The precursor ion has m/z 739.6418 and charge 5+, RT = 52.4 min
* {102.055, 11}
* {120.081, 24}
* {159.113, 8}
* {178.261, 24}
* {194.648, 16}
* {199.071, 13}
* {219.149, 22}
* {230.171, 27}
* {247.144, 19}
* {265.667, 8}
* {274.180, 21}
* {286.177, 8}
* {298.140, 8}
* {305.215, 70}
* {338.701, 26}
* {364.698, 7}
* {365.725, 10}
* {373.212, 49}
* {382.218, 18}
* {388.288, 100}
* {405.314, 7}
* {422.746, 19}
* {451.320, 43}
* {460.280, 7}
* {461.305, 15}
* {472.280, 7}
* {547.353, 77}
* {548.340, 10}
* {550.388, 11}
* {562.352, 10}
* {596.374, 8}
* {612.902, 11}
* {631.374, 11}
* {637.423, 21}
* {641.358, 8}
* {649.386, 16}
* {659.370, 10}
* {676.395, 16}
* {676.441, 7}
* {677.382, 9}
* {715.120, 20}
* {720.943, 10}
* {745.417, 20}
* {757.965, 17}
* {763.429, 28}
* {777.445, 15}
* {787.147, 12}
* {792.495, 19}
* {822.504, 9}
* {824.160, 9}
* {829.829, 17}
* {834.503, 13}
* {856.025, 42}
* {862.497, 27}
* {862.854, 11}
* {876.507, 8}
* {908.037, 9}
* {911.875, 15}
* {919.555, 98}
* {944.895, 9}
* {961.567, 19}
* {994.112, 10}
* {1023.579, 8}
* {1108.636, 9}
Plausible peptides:
1. NK(tmtpro)ESVVFVQTDK(tmtpro)PVYK(tmtpro)PGQSVK(tmtpro) - almost certain, 99%
Chemical formula: C144[13C]28H281N33[15N]8O46
Theoretical neutral mass: 3693.1612 Da
Intensity explained: 74%
Bonds covered: 16 of 21
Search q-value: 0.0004
Neutral mass: 3693.173 Da
Annotated peaks: 451.32 y_1 | 550.39 y_2 | 637.42 y_3 | 822.50 y_5 | 919.56 y_6 | 460.28 y_6(2+) | 757.97 y_8(2+) | 856.03 y_10(2+) | 715.12 y_11(3+) | 787.15 y_13(3+) | 829.83 y_14(3+) | 862.85 y_15(3+) | 911.88 y_16(3+) | 944.90 y_17(3+) | 547.35 b_2 | 274.18 b_2(2+) | 676.40 b_3 | 338.70 b_3(2+) | 763.43 b_4 | 382.22 b_4(2+) | 862.50 b_5 | 961.57 b_6 | 1108.64 b_7 | 265.67 b_2-NH3(2+) | 659.37 b_3-NH3 | 745.42 b_4-H2O | 373.21 b_4-H2O(2+) | 422.75 b_5-H2O(2+) | 472.28 b_6-H2O(2+) | 834.50 a_5 | 219.15 int VF-CO | 247.14 int VF | 286.18 int SVV | 548.34 int DK(tmtpro) | 562.35 int K(tmtpro)E | 596.37 int YK(tmtpro) | 631.37 int K(tmtpro)ES-H2O | 649.39 int K(tmtpro)ES | 777.45 int QTDK(tmtpro) | 792.50 int K(tmtpro)PVY | 102.06 Imm-E | 120.08 Imm-F | 305.22 whole tag

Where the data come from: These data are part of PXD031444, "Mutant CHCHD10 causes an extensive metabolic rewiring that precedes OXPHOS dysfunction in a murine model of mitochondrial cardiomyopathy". Sample source (organism): Mus musculus. Sample details: material: heart. Protein cleavage by trypsin. The spectra come from Orbitrap Fusion Lumos, and fragmentation was by HCD.